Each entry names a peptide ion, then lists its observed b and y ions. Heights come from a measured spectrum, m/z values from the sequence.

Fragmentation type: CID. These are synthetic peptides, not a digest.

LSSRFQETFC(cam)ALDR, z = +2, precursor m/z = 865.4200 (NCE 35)
1555.721	80 b13
1529.717	1 y12
1442.685	2 y11
1440.694	9 b12
1327.610	9 b11
1286.583	28 y10
1256.573	8 b10
1139.515	17 y9
1096.542	16 b9
1011.456	21 y8
949.474	8 b8
882.414	48 y7
848.426	100 b7
808.878	5 y13^2+
781.366	19 y6
778.364	2 b13^2+
765.362	9 y12^2+
721.846	5 y11^2+
719.383	14 b6
664.309	4 b11^2+
634.298	12 y5
628.790	3 b10^2+
591.325	6 b5
570.261	1 y9^2+
506.232	1 y8^2+
475.241	3 b8^2+
474.267	8 y4
444.257	12 b4
403.230	3 y3
290.146	2 y2
288.155	2 b3

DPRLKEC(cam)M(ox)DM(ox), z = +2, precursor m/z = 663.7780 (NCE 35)
1161.503	1 b9
1046.476	1 b8
958.368	1 y7
845.284	1 y6
739.410	1 b6
717.189	1 y5
610.367	1 b5
606.265	100 y9^2+
588.146	1 y4
581.255	2 b9^2+
557.738	1 y8^2+
523.742	4 b8^2+
482.272	1 b4
428.116	1 y3
423.146	1 y6^2+
370.208	1 b6^2+
369.188	1 b3
305.687	1 b5^2+
281.080	1 y2

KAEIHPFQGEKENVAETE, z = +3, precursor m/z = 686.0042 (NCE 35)
1614.740	1 y14
1607.818	1 b14
1508.749	1 b13
1477.681	1 y13
1394.706	1 b12
1380.628	1 y12
1265.664	1 b11
1233.559	2 y11
1137.569	3 b10
1105.501	5 y10
1048.479	1 y9
1008.526	1 b9
964.455	40 y17^2+
954.976	61 b17^2+
951.505	3 b8
928.937	6 y16^2+
919.437	4 y8
904.452	100 b16^2+
864.415	4 y15^2+
839.931	35 b15^2+
823.446	6 b7
807.873	2 y14^2+
804.412	54 b14^2+
791.342	4 y7
754.878	4 b13^2+
739.344	14 y13^2+
697.857	5 b12^2+
690.818	1 y12^2+
676.378	1 b6
662.299	1 y6
633.336	3 b11^2+
617.283	2 y11^2+
579.325	36 b5
569.288	7 b10^2+
553.254	1 y10^2+
548.256	2 y5
504.767	2 b9^2+
460.222	1 y8^2+
449.188	3 y4
442.266	3 b4
378.151	3 y3
338.692	1 b6^2+
329.182	2 b3
290.166	1 b5^2+
249.108	18 y2
221.637	1 b4^2+
200.139	1 b2

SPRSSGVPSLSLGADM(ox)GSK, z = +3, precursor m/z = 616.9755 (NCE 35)
1178.572	1 y12
1168.632	1 b12
1081.519	1 y11
1055.548	1 b11
994.487	1 y10
968.516	3 b10
881.444	17 y18^2+
881.403	17 y9
855.432	3 b9
851.907	17 b18^2+
832.917	1 y17^2+
808.391	6 b17^2+
794.371	13 y8
779.880	8 b16^2+
768.400	1 b8
711.351	1 y15^2+
706.362	3 b15^2+
681.287	100 y7
671.347	25 b7
667.835	1 y14^2+
648.849	19 b14^2+
624.266	13 y6
589.790	35 y12^2+
584.820	87 b12^2+
572.279	3 b6
553.229	16 y5
541.263	2 y11^2+
528.278	27 b11^2+
515.257	1 b5
497.747	2 y10^2+
484.762	25 b10^2+
441.205	4 y9^2+
438.202	4 y4
428.225	3 b4
428.220	3 b9^2+
397.689	5 y8^2+
384.704	3 b8^2+
341.193	1 b3
341.147	1 y7^2+
336.177	1 b7^2+
291.166	3 y3
286.643	1 b6^2+
277.118	1 y5^2+
258.132	1 b5^2+
234.145	1 y2
214.616	1 b4^2+
185.092	1 b2

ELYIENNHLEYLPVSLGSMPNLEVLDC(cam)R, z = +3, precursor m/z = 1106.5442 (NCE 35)
1985.001	1 b17
1927.980	1 b16
1814.896	2 b15
1786.883	4 y16
1727.864	6 b14
1689.830	1 y15
1628.796	1 b13
1594.791	1 y27^2+
1590.761	8 y14
1572.257	1 b27^2+
1531.743	50 b12
1503.729	4 y13
1492.241	1 b26^2+
1418.659	11 b11
1400.176	2 y24^2+
1390.645	37 y12
1335.654	3 y23^2+
1333.624	17 y11
1278.633	1 y22^2+
1264.130	7 b22^2+
1255.595	8 b10
1246.592	17 y10
1221.611	1 y21^2+
1207.589	2 b21^2+
1150.567	1 b20^2+
1126.553	4 b9
1115.551	100 y9
1096.540	1 y19^2+
1036.520	24 b18^2+
1032.019	6 y18^2+
1018.499	7 y8
1013.469	8 b8
964.494	9 b16^2+
950.487	13 y17^2+
907.952	5 b15^2+
904.456	4 y7
876.410	2 b7
864.436	4 b14^2+
845.419	1 y15^2+
814.901	5 b13^2+
795.884	6 y14^2+
791.372	9 y6
766.375	4 b12^2+
762.367	1 b6
752.368	3 y13^2+
709.833	3 b11^2+
695.826	2 y12^2+
667.316	1 y11^2+
662.329	9 y5
648.324	1 b5
628.301	2 b10^2+
623.800	2 y10^2+
563.261	8 y4
558.279	5 y9^2+
519.281	1 b4
509.753	1 y8^2+
450.177	4 y3
406.197	1 b3
396.189	1 y6^2+
335.150	10 y2

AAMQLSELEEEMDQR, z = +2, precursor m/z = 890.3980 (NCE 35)
1708.752	1 y14
1637.715	1 y13
1605.677	11 b14
1506.674	3 y12
1477.619	22 b13
1378.615	25 y11
1362.592	34 b12
1265.531	100 y10
1231.551	45 b11
1178.499	37 y9
1102.509	33 b10
1049.457	70 y8
973.466	45 b9
936.373	85 y7
854.879	2 y14^2+
844.423	42 b8
819.361	37 y13^2+
807.330	81 y6
753.841	17 y12^2+
731.339	23 b7
689.811	2 y11^2+
678.288	52 y5
602.297	7 b6
549.245	47 y4
515.265	20 b5
468.690	1 y7^2+
418.204	24 y3
402.181	6 b4
303.178	27 y2
274.122	1 b3

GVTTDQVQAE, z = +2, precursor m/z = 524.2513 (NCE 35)
900.442	48 b9
891.405	5 y8
829.405	100 b8
790.358	13 y7
701.346	76 b7
689.310	22 y6
602.278	85 b6
574.283	19 y5
474.219	25 b5
446.225	99 y4
359.193	6 b4
347.156	51 y3
258.145	6 b3
219.098	48 y2
157.097	1 b2
148.060	3 y1

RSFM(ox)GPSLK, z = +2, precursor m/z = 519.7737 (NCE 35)
892.435	100 b8
882.439	9 y8
795.407	3 y7
779.350	41 b7
692.318	3 b6
648.339	4 y6
595.266	22 b5
538.244	18 b4
501.303	26 y5
446.721	6 b8^2+
444.282	9 y4
398.207	1 y7^2+
391.209	8 b3
390.179	7 b7^2+
347.229	5 y3
346.663	1 b6^2+
324.673	1 y6^2+
298.136	2 b5^2+
269.626	1 b4^2+
260.197	13 y2
251.155	1 y5^2+
244.140	2 b2
222.644	1 y4^2+
147.113	3 y1

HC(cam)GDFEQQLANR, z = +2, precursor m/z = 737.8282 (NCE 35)
1337.590	39 y11
1300.537	5 b11
1186.495	9 b10
1177.560	100 y10
1120.538	12 y9
1115.458	11 b9
1005.511	46 y8
1002.373	7 b8
874.315	7 b7
858.443	18 y7
746.256	7 b6
729.400	56 y6
669.299	25 y11^2+
650.772	1 b11^2+
617.214	7 b5
601.342	13 y5
593.751	1 b10^2+
589.283	2 y10^2+
558.232	2 b9^2+
501.690	1 b8^2+
473.283	12 y4
470.145	19 b4
437.661	1 b7^2+
373.632	1 b6^2+
365.204	1 y6^2+
360.199	15 y3
355.118	2 b3
298.097	27 b2
289.162	4 y2

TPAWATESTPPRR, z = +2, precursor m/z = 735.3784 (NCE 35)
1295.638	5 b12
1200.612	1 y10
1042.484	1 b10
1014.533	2 y9
945.431	1 b9
943.496	2 y8
844.384	1 b8
757.352	2 b7
713.405	100 y6
684.855	4 y12^2+
648.323	2 b12^2+
636.328	6 y11^2+
628.309	3 b6
626.373	4 y5
600.810	4 y10^2+
527.261	3 b5
525.326	4 y4
472.251	1 y8^2+
456.224	1 b4
428.273	2 y3
357.206	1 y6^2+
331.220	1 y2
270.145	1 b3

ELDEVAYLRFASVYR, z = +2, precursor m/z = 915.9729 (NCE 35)
1656.827	5 b14
1588.812	1 y13
1493.763	3 b13
1473.785	1 y12
1394.695	2 b12
1344.742	1 y11
1307.663	2 b11
1245.674	1 y10
1236.626	1 b10
1174.637	1 y9
1089.557	4 b9
1011.573	1 y8
933.456	1 b8
898.489	4 y7
851.452	23 y14^2+
828.917	1 b14^2+
820.372	1 b7
794.910	4 y13^2+
747.385	1 b13^2+
742.388	11 y6
737.396	100 y12^2+
672.875	18 y11^2+
657.309	1 b6
654.335	1 b11^2+
623.341	3 y10^2+
595.320	3 y5
587.822	2 y9^2+
586.272	1 b5
545.282	1 b9^2+
524.283	3 y4
506.290	1 y8^2+
487.203	1 b4
449.748	1 y7^2+
437.251	1 y3
358.161	1 b3
338.182	1 y2

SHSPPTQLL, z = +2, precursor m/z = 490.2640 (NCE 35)
848.426	7 b8
755.430	1 y7
735.342	25 b7
668.398	1 y6
607.283	3 b6
571.345	1 y5
506.236	1 b5
474.292	1 y4
446.748	1 y8^2+
424.717	100 b8^2+
409.183	1 b4
373.245	2 y3
368.175	7 b7^2+
312.130	1 b3
304.145	1 b6^2+
245.186	11 y2
225.098	1 b2
205.095	1 b4^2+

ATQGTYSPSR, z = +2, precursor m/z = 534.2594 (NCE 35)
996.474	1 y9
895.427	21 y8
893.400	5 b9
806.368	26 b8
767.368	99 y7
710.347	28 y6
709.315	15 b7
622.283	20 b6
609.299	68 y5
498.741	25 y9^2+
459.220	19 b5
448.217	100 y8^2+
446.236	68 y4
384.188	5 y7^2+
359.204	44 y3
358.172	8 b4
305.153	2 y5^2+
301.151	11 b3
262.151	2 y2
175.119	5 y1
173.092	5 b2